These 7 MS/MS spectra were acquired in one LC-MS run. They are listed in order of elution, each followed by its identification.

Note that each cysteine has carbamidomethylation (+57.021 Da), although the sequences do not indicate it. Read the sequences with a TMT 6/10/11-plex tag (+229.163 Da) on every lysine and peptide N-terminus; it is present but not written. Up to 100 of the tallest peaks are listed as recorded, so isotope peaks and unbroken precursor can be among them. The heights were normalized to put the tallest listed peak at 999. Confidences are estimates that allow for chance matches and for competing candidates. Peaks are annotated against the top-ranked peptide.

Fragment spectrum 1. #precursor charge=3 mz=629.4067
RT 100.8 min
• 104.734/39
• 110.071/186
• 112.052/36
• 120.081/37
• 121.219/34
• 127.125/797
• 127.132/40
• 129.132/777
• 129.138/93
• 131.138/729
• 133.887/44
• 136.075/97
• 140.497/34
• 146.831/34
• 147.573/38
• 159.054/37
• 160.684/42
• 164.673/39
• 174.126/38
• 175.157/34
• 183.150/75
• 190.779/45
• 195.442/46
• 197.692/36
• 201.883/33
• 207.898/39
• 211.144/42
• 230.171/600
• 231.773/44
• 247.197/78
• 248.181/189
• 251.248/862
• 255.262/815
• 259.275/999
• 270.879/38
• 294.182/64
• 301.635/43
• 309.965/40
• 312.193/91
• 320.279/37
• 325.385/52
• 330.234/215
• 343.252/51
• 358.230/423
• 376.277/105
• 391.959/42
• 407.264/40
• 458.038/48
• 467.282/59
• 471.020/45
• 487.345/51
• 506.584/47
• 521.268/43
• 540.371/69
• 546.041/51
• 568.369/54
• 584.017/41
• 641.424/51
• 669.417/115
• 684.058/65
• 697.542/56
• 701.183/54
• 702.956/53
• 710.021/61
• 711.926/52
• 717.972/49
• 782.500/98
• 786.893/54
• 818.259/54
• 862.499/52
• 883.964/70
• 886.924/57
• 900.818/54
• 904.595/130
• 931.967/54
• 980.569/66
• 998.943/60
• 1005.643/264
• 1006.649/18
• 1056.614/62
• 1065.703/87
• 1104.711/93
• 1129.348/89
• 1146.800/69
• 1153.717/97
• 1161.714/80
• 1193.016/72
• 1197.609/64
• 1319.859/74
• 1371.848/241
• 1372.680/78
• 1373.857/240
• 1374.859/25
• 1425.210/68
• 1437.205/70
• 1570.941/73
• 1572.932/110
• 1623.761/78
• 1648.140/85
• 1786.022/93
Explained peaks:
y1: 376.277
y4: 904.595
y5: 1005.643
y6: 1104.711
b1: 358.230
b3: 568.369
b4: 669.417
b5: 782.500
a1: 330.234
a3: 540.371
a4: 641.424
tag ion: 230.171
reporter ion: 127.125
reporter ion: 127.132
reporter ion: 129.132
reporter ion: 129.138
reporter ion: 131.138
y5 M+1: 1006.649
Proposed peptides:
- QPITLVTGNKK (0.99)
Precursor error: +0.7 ppm | Cleavages seen: 7 of 10 | Protein: Inosine triphosphate pyrophosphatase (MGAL_10B078439, A0A8B6HH69)

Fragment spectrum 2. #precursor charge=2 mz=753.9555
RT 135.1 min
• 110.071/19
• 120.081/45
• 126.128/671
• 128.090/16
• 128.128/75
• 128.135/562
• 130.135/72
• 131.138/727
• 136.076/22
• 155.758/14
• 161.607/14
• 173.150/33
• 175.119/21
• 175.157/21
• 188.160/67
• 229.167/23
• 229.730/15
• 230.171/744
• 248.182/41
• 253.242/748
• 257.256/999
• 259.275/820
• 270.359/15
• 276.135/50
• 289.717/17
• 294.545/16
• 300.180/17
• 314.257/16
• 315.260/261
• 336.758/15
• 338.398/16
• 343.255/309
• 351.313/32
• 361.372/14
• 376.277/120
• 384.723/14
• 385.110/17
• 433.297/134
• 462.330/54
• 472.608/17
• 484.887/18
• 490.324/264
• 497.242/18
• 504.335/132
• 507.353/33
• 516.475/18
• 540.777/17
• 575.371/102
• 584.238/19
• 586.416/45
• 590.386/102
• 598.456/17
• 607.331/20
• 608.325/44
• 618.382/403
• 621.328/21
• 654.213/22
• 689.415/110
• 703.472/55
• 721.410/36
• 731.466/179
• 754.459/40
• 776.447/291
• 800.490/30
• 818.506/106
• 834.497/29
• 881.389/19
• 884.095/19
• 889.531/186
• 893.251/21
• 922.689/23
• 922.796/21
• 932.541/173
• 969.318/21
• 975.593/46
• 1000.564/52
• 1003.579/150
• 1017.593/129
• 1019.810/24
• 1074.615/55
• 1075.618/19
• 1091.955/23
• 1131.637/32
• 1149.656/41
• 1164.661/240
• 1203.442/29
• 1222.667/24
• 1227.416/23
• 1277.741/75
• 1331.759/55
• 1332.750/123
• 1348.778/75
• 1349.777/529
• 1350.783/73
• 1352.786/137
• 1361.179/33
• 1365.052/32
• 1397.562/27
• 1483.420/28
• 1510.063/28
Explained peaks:
y1: 376.277
y2: 433.297
y3: 504.335
y4: 575.371
y5: 689.415
y6: 776.447
y7: 889.531
y8: 1017.593
y9: 1164.661
b1: 343.255
b2: 490.324
b3: 618.382
b4: 731.466
b5: 818.506
b6: 932.541
b7: 1003.579
b8: 1074.615
b9: 1131.637
y8-NH3: 1000.564
b5-H2O: 800.490
a1: 315.260
a2: 462.330
a3: 590.386
a4: 703.472
imm(F): 120.081
tag ion: 230.171
reporter ion: 126.128
reporter ion: 128.128
reporter ion: 128.135
reporter ion: 130.135
reporter ion: 131.138
b8 M+1: 1075.618
Proposed peptides:
- LFQLSNAAGK (0.99)
Precursor error: -0.5 ppm | Cleavages seen: 9 of 9

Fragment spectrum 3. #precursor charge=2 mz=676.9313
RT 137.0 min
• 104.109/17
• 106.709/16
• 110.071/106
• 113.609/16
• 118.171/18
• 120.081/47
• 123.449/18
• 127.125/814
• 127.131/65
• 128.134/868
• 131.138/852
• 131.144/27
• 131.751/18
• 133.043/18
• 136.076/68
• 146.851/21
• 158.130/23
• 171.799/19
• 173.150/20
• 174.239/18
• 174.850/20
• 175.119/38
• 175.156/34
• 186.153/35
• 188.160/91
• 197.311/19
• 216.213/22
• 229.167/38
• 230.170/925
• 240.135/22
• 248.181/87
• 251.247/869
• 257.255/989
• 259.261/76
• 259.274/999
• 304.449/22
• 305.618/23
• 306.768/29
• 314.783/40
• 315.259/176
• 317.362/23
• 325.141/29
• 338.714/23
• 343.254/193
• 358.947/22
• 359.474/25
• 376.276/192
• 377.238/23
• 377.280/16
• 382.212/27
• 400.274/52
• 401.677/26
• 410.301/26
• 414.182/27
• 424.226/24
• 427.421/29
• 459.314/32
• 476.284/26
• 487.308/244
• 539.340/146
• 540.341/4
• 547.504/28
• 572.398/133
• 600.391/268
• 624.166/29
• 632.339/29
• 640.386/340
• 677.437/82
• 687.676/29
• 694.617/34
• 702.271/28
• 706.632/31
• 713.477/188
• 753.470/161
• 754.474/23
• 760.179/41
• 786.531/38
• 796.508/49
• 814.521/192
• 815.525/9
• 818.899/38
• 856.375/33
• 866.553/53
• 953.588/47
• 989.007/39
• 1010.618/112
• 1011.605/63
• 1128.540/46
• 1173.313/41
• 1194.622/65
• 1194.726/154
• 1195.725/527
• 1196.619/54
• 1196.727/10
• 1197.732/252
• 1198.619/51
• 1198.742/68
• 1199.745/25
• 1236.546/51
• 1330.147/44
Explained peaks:
y1: 376.276
y2: 539.340
y3: 640.386
y4: 753.470
y4^2: 377.238
y5: 866.553
y6: 953.588
b1: 343.254
b2: 400.274
b3: 487.308
b4: 600.391
b5: 713.477
b6: 814.521
b6-H2O: 796.508
a1: 315.259
a3: 459.314
a4: 572.398
a6: 786.531
imm(Y): 136.076
tag ion: 230.170
reporter ion: 127.125
reporter ion: 127.131
reporter ion: 128.134
reporter ion: 131.138
reporter ion: 131.144
y1 M+1: 377.280
y2 M+1: 540.341
y4 M+1: 754.474
b6 M+1: 815.525
Proposed peptides:
- IGSIITYK (0.99)
Precursor error: -0.0 ppm | Cleavages seen: 7 of 7 | Protein: Solute carrier family 66 member 2 (MGAL_10B059205, A0A8B6E042)

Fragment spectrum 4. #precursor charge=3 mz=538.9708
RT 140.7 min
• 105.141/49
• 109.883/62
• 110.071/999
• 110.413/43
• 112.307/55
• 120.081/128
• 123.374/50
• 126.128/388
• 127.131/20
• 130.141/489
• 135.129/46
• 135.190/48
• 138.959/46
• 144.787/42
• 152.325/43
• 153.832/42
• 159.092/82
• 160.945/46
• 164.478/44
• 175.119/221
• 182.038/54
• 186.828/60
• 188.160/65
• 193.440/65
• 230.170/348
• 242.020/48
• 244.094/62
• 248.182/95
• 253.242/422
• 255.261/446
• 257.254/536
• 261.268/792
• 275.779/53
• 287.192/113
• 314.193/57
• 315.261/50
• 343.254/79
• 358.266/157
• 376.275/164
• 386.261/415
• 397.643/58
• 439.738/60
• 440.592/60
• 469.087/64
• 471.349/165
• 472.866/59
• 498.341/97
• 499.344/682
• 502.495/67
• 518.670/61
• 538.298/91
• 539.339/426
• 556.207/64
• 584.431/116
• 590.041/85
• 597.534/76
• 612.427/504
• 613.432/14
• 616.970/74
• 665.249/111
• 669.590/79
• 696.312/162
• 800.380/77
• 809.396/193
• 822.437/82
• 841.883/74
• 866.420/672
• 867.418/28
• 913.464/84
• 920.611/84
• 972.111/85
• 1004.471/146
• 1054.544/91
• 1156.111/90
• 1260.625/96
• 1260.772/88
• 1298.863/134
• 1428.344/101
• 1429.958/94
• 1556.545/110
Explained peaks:
y1: 175.119
y5: 696.312
y6: 809.396
y7: 866.420
b1: 287.192
b2: 386.261
b3: 499.344
b4: 612.427
a2: 358.266
a3: 471.349
a4: 584.431
imm(H): 110.071
imm(F): 120.081
tag ion: 230.170
reporter ion: 126.128
reporter ion: 127.131
reporter ion: 130.141
b4 M+1: 613.432
y7 M+1: 867.418
Proposed peptides:
- GVLIHGLNEFMR (0.99)
Precursor error: -0.6 ppm | Cleavages seen: 8 of 11 | Protein: Cilia- and flagella-associated protein 46 (MGAL_10B045638, A0A8B6CHP5)

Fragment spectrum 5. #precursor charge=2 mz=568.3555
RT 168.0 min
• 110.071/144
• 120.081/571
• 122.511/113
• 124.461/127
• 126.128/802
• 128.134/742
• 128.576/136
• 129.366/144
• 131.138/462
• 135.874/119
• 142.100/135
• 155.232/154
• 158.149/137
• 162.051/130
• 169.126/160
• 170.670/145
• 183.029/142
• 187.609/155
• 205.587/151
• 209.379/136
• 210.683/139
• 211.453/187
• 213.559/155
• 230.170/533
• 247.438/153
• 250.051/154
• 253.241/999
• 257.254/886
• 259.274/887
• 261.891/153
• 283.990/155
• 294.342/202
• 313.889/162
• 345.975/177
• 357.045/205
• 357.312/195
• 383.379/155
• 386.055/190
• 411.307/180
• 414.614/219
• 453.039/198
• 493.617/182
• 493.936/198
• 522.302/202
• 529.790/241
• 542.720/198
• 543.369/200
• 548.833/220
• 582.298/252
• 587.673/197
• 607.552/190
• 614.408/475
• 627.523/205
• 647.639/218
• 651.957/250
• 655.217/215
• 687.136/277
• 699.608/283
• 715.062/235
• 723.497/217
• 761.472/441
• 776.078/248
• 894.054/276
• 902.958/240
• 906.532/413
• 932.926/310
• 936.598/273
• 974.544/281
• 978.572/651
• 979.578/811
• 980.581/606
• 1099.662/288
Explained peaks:
y4: 522.302
b3: 543.369
b4: 614.408
b5: 761.472
imm(F): 120.081
tag ion: 230.170
reporter ion: 126.128
reporter ion: 128.134
reporter ion: 131.138
Proposed peptides:
- LLSAFLSR (0.85)
Precursor error: +0.1 ppm | Cleavages seen: 3 of 7 | Protein: EF-hand domain-containing protein (MGAL_10B044847, A0A8B6BEK1)

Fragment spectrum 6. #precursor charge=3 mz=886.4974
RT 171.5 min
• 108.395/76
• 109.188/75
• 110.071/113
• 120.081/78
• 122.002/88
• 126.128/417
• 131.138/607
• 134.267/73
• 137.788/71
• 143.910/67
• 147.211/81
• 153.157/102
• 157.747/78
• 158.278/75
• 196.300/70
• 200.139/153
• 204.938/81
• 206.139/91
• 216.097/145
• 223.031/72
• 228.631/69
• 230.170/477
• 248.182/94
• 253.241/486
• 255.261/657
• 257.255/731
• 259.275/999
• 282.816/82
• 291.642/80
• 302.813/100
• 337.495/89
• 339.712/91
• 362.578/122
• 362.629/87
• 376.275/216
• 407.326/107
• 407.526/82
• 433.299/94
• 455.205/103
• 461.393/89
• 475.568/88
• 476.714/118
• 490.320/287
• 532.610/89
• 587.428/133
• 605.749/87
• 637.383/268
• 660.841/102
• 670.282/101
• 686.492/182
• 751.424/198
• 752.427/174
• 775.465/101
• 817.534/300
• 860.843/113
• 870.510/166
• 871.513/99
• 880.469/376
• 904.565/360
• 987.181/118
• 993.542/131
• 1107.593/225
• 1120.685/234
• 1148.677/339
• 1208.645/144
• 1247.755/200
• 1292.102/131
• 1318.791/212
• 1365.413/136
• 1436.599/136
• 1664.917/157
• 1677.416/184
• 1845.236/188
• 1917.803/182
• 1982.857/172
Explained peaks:
y1: 376.275
y2: 490.320
y3: 637.383
y4: 751.424
y5: 880.469
y6: 993.542
y7: 1107.593
y8: 1208.645
b1: 587.428
b2: 686.492
b3: 817.534
b4: 904.565
b6: 1148.677
b7: 1247.755
b8: 1318.791
b11: 1664.917
a6: 1120.685
imm(F): 120.081
tag ion: 230.170
reporter ion: 126.128
reporter ion: 131.138
y4 M+1: 752.427
Proposed peptides:
- KVMSPFVAMTNIENFNK (0.99)
Precursor error: +0.5 ppm | Cleavages seen: 15 of 16

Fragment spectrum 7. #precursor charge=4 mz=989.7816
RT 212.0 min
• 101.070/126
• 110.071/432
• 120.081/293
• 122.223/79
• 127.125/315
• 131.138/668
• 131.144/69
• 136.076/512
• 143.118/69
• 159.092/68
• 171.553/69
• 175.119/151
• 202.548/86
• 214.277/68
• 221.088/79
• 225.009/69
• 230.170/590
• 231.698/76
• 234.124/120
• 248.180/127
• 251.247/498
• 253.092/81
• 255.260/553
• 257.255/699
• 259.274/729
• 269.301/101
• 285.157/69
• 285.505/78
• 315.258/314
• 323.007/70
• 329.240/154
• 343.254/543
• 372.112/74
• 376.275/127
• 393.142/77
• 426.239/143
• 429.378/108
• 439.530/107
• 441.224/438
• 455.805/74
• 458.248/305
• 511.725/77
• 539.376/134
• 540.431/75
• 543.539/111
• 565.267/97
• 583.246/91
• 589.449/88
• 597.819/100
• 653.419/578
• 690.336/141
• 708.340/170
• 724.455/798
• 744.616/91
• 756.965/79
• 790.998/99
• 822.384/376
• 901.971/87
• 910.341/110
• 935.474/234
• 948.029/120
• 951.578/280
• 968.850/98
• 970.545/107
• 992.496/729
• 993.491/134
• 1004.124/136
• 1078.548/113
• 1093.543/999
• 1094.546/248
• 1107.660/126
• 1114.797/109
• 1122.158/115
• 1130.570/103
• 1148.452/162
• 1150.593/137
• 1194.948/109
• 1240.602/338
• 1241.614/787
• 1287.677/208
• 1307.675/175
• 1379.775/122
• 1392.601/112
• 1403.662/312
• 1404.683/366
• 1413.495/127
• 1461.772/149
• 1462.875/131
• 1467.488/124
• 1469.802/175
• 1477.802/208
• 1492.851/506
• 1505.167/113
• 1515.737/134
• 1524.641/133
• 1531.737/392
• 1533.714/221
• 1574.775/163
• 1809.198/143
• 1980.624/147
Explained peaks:
y1: 175.119
y3: 458.248
y5: 708.340
y6: 822.384
y7: 935.474
y8: 992.496
y9: 1093.543
y10: 1240.602
y11: 1403.662
y12: 1531.737
b1: 343.254
b3: 539.376
b4: 653.419
b5: 724.455
b7: 951.578
b11: 1379.775
b12: 1492.851
y3-NH3: 441.224
y5-H2O: 690.336
a1: 315.258
int VNA: 285.157
imm(Q): 101.070
imm(H): 110.071
imm(F): 120.081
imm(Y): 136.076
imm(W): 159.092
tag ion: 230.170
reporter ion: 127.125
reporter ion: 131.138
reporter ion: 131.144
y8 M+1: 993.491
y9 M+1: 1094.546
Proposed peptides:
- IPVNAINVNSQLHPINTVTGLQYFTGLNSYPWR (0.99)
Precursor error: +0.6 ppm | Cleavages seen: 17 of 32 | Protein: Protein TBATA (MGAL_10B048686, A0A8B6BVV3)

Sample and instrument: Source species: Mytilus galloprovincialis. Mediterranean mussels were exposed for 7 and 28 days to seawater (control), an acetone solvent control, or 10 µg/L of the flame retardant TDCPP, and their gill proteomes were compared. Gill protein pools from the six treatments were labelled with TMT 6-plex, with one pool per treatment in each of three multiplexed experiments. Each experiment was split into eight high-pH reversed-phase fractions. The sample: run type: fraction series; material: gills; mixed conditions: control, solvent control (acetone) and TDCPP 10 µg/L at 7 and 28 days; extract: high pH reversed-phase peptide fraction; fraction: fraction 8. The protease here was trypsin. Recorded on LTQ Orbitrap Elite.